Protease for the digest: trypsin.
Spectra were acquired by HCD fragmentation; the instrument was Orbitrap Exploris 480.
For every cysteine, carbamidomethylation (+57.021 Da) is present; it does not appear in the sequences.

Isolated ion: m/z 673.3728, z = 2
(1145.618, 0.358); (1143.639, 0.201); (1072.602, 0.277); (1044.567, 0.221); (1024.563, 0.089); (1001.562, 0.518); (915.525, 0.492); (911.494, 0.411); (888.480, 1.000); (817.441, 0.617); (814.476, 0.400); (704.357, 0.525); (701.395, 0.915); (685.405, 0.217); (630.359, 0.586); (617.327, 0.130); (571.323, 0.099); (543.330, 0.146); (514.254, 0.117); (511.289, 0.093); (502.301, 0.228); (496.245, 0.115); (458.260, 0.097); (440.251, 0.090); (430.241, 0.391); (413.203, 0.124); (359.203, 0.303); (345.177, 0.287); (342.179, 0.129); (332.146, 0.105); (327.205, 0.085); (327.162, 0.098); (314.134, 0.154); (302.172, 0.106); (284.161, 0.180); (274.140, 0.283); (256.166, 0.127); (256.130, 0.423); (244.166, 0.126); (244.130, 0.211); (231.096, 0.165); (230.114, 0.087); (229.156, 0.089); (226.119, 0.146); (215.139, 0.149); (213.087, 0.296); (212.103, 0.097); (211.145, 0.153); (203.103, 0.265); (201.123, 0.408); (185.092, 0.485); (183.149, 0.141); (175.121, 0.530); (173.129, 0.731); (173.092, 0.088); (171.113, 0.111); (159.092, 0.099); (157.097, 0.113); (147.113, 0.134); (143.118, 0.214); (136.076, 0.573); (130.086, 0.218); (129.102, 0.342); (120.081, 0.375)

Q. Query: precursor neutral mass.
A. 1344.731 Da [(m/z − 1.00728) × 2].

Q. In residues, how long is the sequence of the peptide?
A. 13 residues in total.

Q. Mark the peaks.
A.
175.12,y(1) +R
502.30,y(4) +IVD
617.33,y(5) +D
704.36,y(6) +S
817.44,y(7) +I
888.48,y(8) +A
1001.56,y(9) +L
1072.60,y(10) +A
1143.64,y(11) +A
203.10,b(2) +TT
274.14,b(3) +A
345.18,b(4) +A
458.26,b(5) +L
185.09,b(2)-H2O
256.13,b(3)-H2O
440.25,b(5)-H2O
511.29,b(6)-H2O
226.12,internal-TAA-H2O
244.13,internal-TAA
256.17,internal-AAL
327.21,internal-AALA

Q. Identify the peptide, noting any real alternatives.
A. TTAALAISDIVDR
Assignment confidence: 99%
Alternatives: none close